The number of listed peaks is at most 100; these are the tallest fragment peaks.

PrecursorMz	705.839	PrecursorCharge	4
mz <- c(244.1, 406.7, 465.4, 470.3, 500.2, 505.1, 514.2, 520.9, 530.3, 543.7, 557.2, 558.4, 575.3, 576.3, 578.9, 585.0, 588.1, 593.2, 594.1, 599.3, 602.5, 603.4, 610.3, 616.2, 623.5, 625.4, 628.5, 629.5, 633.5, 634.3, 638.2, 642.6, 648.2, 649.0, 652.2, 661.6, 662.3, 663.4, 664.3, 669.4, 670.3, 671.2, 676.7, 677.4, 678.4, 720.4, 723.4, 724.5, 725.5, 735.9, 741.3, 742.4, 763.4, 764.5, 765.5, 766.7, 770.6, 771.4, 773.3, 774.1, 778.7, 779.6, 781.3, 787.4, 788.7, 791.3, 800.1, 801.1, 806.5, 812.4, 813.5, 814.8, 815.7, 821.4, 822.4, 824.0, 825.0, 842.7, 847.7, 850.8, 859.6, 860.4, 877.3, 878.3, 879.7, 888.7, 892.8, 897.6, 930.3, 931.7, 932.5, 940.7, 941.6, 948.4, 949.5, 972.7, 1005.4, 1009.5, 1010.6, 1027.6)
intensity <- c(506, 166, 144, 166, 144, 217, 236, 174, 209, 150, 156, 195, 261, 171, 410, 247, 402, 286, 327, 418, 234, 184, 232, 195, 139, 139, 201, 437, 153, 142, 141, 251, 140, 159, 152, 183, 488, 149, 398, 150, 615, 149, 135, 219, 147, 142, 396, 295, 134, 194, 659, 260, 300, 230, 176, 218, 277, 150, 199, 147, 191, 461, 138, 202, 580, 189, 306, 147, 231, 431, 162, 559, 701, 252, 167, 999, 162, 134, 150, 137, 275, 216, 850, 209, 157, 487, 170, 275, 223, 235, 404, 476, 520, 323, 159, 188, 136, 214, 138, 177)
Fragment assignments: y16++ at 824.0, y8 at 877.3, b7 at 741.3, b6 at 670.3, y15++ at 788.7, y2 at 244.1, y6 at 662.3, b8 at 812.4, b5 at 599.3, y9 at 948.4, y7 at 763.4, y17++ at 897.6, y5 at 575.3, b7 iso1 at 742.4, b10-H2O at 1009.5, y8 iso1 at 878.3, b19++ at 972.7, b4 at 470.3, b8 iso1 at 813.5, y9 iso1 at 949.5, y5-H2O at 557.2, y6 iso1 at 663.4, b6 iso1 at 671.2, b10-H2O iso1 at 1010.6
Leading candidate: LDQIEAAAQSFAQATAQQANTSESDPK
Reliability: 99%
Could also be: none close
Mods: none
Chemical formula: C117H186N34O47
Matched intensity: 33%
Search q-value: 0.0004
From protein: Chaperone protein DnaK (dnaK, Q49539)
Order not fixed by the main ion series: L1-I4, Q9-S10, Q13-Q18, E23-D25, P26-K27

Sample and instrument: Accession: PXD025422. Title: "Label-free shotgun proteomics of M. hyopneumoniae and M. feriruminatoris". Species listed for the study: Mesomycoplasma hyopneumoniae 232 and Mycoplasma feriruminatoris. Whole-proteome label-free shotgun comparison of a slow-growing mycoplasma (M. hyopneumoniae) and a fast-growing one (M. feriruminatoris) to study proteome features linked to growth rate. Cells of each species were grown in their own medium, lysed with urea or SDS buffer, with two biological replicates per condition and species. enzyme=trypsin. MS/MS on LTQ Orbitrap Velos, fragmentation by CID. Expect fragment mass errors of up to 0.5 m/z.